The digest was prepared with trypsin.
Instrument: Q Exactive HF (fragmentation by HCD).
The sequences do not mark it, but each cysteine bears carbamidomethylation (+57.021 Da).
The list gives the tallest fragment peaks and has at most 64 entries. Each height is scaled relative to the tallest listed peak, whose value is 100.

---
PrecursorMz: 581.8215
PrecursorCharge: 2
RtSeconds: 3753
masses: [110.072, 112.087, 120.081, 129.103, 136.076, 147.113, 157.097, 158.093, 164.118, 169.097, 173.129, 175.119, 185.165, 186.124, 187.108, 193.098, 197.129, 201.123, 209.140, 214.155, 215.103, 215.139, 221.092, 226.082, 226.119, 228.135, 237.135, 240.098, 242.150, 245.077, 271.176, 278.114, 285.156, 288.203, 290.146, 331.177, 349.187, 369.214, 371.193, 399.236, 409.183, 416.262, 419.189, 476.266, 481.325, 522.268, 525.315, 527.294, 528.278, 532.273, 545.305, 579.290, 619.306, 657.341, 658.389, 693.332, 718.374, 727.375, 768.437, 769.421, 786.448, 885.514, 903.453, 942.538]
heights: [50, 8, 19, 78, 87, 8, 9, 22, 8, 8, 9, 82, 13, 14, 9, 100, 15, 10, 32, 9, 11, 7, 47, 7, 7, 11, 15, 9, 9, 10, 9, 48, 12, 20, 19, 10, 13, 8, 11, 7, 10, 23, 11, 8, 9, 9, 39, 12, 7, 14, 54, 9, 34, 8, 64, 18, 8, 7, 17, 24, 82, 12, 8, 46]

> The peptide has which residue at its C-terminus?
Arginine, symbol R.

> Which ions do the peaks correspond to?
175.12 y1 +R | 288.20 y2 +I | 416.26 y3 +Q | 545.31 y4 +E | 658.39 y5 +I | 786.45 y6 +Q | 885.51 y7 +V | 942.54 y8 +G | 221.09 b2 +GY | 278.11 b3 +G | 158.09 y1-NH3 | 271.18 y2-NH3 | 399.24 y3-NH3 | 527.29 y4-H2O | 528.28 y4-NH3 | 768.44 y6-H2O | 769.42 y6-NH3 | 193.10 a2 | 129.10 int GV-CO | 157.10 int GV | 214.16 int QI-CO | 228.14 int VQ | 242.15 int QI | 285.16 int GVQ | 371.19 int QIE | 112.09 imm R-NH3 | 136.08 imm Y

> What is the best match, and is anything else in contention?
GYGVQIEQIR
Estimated confidence: fairly high
Apparently also in the isolation window: HVGDLGNVTAGKDGVANVSIEDR (4+, m/z 581.55): 237.14 b2 | 290.15 y2 | 409.18 b4 | 419.19 y3 | 522.27 b5 | 532.27 y4 | 579.29 b6 | 619.31 y5 | 693.33 b7 | 718.37 y6 | 903.45 y8